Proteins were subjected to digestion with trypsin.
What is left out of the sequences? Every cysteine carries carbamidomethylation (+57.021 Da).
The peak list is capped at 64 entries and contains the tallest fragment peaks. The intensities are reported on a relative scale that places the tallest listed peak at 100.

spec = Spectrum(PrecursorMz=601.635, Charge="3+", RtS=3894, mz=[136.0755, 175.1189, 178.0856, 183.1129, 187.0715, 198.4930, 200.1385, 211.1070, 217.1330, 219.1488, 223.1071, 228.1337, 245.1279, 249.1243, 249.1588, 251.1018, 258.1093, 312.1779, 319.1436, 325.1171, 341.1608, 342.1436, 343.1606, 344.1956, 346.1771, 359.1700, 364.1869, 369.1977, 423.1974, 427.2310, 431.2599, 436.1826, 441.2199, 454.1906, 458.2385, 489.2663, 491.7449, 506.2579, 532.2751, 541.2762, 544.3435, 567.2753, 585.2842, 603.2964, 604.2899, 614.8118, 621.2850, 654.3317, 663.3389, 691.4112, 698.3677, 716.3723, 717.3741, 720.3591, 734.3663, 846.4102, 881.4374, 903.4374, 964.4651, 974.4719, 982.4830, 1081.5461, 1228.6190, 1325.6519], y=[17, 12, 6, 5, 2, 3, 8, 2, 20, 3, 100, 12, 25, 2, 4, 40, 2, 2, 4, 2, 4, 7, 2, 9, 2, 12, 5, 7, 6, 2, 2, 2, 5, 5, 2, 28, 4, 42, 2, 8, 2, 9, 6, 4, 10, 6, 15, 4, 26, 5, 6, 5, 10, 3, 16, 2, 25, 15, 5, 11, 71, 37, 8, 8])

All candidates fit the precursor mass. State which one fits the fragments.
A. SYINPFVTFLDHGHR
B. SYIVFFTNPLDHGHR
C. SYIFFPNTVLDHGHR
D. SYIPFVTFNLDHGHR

(A)
Looking at matched b and y ions, we get 19 for A, 9 for B, 9 for C and 9 for D.

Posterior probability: 0.99
Interpreted peaks: 136.0755 [Y immonium] | 175.1189 [y1] | 200.1385 [internal IN-CO] | 217.1330 [internal PF-CO] | 223.1071 [a2] | 228.1337 [internal IN] | 245.1279 [internal PF] | 249.1243 [internal TF] | 251.1018 [b2] | 312.1779 [y2] | 344.1956 [internal PFV] | 346.1771 [b3-H2O] | 359.1700 [y6-NH3(2+)] | 364.1869 [b3] | 369.1977 [y3] | 423.1974 [internal LDHG] | 441.2199 [y7(2+)] | 458.2385 [internal NPFV] | 491.7449 [y8(2+)] | 506.2579 [y4] | 532.2751 [y9-H2O(2+)] | 541.2762 [y9(2+)] | 614.8118 [y10(2+)] | 621.2850 [y5] | 654.3317 [y11-H2O(2+)] | 663.3389 [y11(2+)] | 720.3591 [y12(2+)] | 734.3663 [y6] | 881.4374 [y7] | 964.4651 [y8-H2O] | 982.4830 [y8] | 1081.5461 [y9] | 1228.6190 [y10] | 1325.6519 [y11]
Another precursor seems to contribute: EATSTLILAGEIDPSASK [z=3] - 489.2663 [y5] | 603.2964 [b6] | 604.2899 [y6] | 717.3741 [y7] | 903.4374 [y9] | 974.4719 [y10]